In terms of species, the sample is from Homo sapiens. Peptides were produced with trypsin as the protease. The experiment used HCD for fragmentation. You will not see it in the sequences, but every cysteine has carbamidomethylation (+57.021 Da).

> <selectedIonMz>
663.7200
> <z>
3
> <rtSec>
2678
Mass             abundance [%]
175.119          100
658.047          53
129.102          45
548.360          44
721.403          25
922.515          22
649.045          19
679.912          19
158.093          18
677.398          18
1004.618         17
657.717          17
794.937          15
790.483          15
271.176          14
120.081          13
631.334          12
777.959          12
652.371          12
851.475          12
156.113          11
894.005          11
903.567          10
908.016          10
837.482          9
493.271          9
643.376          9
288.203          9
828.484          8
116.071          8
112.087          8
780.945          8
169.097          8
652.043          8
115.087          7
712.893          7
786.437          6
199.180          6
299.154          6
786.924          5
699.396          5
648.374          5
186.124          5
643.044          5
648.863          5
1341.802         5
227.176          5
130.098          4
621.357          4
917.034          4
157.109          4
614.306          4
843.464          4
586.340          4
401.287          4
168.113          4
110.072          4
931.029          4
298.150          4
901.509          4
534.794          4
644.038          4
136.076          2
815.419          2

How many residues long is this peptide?
Its length is 17 residues.

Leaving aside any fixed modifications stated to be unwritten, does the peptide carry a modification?
Nope.

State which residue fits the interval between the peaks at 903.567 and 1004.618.
The gap amounts to 101.051; the matching residue is threonine (T) at residue mass 101.048.

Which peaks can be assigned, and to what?
175.12 y1+, 658.05 precursor-NH3+++, 548.36 y4+, 721.40 b13++, 922.52 y16-NH3++, 679.91 y11++, 158.09 y1-NH3+, 677.40 y5+, 1004.62 y8+, 657.72 precursor-H2O+++, 794.94 b14++, 790.48 y6+, 271.18 y2-NH3+, 120.08 imm(F), 631.33 b6+, 777.96 y13-NH3++, 851.48 b15++, 894.01 y15-NH3++, 903.57 y7+, 908.02 b16++, 493.27 b9++, 288.20 y2+, 828.48 y14-NH3++, 112.09 imm(R-NH3), 169.10 b2-NH3+, 712.89 b13-NH3++, 199.18 internal-LI-CO, 299.15 b3-H2O+, 186.12 b2+, 1341.80 y11-NH3+, 227.18 internal-LI, 157.11 y1-H2O+, 614.31 b6-NH3+, 401.29 y3+, 168.11 b2-H2O+, 931.03 y16++, 534.79 b10-H2O++

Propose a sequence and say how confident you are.
KGMTGRPTRTLIEFLLR, almost certain

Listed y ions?
y1, y2, y3, y4, y5, y6, y7, y8, y11 and y16.

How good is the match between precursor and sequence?
The m/z calculates to 663.7191, so the error is +1.4 ppm.

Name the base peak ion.
The ion y1+ accounts for m/z 175.119: the last residue (R), charge 1+.

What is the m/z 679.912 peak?
m/z 679.912 is due to y11++, that is, the last 11 residues (PTRTLIEFLLR), charge 2+.